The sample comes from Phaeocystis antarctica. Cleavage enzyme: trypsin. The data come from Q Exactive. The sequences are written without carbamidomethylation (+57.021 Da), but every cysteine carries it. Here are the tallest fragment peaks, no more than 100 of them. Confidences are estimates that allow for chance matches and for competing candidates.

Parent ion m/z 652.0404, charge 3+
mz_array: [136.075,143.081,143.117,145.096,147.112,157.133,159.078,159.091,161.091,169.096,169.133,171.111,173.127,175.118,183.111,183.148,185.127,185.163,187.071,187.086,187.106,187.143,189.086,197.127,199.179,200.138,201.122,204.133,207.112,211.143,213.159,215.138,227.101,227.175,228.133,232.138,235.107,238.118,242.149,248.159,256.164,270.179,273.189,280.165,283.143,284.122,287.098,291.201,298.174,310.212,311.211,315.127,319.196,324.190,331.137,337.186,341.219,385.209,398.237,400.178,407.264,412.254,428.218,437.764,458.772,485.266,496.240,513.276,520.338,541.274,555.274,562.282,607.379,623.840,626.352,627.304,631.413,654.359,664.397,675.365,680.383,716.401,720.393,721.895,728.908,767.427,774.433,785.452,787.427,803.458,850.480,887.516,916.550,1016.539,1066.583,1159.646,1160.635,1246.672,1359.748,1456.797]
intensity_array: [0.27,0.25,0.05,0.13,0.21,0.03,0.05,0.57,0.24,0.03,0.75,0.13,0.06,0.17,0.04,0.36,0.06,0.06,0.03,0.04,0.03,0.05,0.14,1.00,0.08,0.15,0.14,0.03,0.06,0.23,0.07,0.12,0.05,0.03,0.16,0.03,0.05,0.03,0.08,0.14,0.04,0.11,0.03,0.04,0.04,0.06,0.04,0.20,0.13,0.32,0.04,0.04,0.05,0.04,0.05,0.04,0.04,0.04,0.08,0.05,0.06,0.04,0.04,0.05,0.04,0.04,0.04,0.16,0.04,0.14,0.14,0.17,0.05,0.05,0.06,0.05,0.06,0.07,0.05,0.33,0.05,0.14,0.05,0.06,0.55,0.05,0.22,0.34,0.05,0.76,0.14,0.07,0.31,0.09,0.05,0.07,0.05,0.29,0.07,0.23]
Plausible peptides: no reliable match
Measured neutral mass: 1953.099 Da